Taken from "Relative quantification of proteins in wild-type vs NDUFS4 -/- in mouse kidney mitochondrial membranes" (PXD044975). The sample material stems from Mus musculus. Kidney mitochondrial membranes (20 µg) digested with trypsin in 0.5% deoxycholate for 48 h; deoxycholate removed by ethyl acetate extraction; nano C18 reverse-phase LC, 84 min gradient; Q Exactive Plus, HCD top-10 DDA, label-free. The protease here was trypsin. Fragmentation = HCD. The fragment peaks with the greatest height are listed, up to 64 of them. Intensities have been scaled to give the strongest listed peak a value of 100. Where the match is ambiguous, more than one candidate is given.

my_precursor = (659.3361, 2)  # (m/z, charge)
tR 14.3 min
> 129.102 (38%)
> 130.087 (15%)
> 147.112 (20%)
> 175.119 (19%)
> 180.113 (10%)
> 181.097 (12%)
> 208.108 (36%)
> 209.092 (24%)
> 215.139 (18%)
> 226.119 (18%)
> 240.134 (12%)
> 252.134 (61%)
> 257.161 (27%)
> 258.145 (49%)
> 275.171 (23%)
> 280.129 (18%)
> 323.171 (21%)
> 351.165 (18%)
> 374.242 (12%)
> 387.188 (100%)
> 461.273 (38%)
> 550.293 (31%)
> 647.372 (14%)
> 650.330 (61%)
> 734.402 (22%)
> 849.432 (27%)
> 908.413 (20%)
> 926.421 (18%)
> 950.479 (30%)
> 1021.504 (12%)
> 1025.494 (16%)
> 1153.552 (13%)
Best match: QPAATDSSVSVQK
How sure: firm, 99%
Formula: C54H92N16O22
Bonds covered: 10 of 12
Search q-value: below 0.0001
Protein: Carnitine O-palmitoyltransferase 2, mitochondrial (Cpt2, P52825)
Position in protein: 402-414
Protein's organism: Mus musculus
Termini: one end was not made by the enzyme
Peak labels:
ion	m/z
precursor-H2O++	650.33
y(2)-NH3	258.15
y(1)-H2O	129.10
y(4)	461.27
b(2)-H2O	208.11
y(9)	950.48
y(2)-H2O	257.16
y(8)	849.43
b(2)-NH3	209.09
y(2)	275.17
y(7)	734.40
y(1)	147.11
b(3)-NH3	280.13
b(4)-NH3	351.17
b(2)	226.12
b(10)-H2O	926.42
b(11)-H2O	1025.49
y(1)-NH3	130.09
y(6)	647.37
b(12)-H2O	1153.55
y(3)	374.24
y(10)	1021.50
internal PAA	240.13